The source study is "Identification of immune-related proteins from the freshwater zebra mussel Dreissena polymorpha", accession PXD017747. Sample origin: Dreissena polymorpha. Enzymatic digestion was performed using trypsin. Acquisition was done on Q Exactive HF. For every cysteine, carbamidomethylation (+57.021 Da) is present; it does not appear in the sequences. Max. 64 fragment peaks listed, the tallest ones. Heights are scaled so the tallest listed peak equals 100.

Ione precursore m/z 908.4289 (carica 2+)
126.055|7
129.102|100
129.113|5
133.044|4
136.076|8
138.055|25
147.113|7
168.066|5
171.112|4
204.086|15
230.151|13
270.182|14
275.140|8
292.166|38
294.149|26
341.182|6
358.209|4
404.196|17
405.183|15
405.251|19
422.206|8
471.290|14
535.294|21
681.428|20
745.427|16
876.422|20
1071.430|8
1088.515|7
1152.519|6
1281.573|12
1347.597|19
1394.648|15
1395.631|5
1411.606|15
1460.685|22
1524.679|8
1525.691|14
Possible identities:
1. YKLGSDCSCPILQM[+15.9949]K: near certain
PTMs: oxidation on M14; Calculated mass: 1814.8365 Da; Error: +3.7 ppm; Intensity explained: 78%; Backbone bonds with an ion: 8 of 14; Species: Dreissena polymorpha
Explained peaks:
- y1-H2O, 129.102
- C(cam) immonium, 133.044
- Y immonium, 136.076
- y1, 147.113
- int(LG), 171.112
- y2-CH4SO, 230.151
- b2-NH3, 275.140
- b2, 292.166
- y2, 294.149
- y3-CH4SO, 358.209
- y3-H2O, 404.196
- y3-NH3, 405.183
- b3, 405.251
- y3, 422.206
- y4-CH4SO, 471.290
- y4, 535.294
- y6-CH4SO, 681.428
- y6, 745.427
- b9, 1071.430
- y9, 1152.519
- b11, 1281.573
- b12, 1394.648
- y12, 1411.606
- y13-CH4SO, 1460.685
- y13, 1524.679
- y13 13C, 1525.691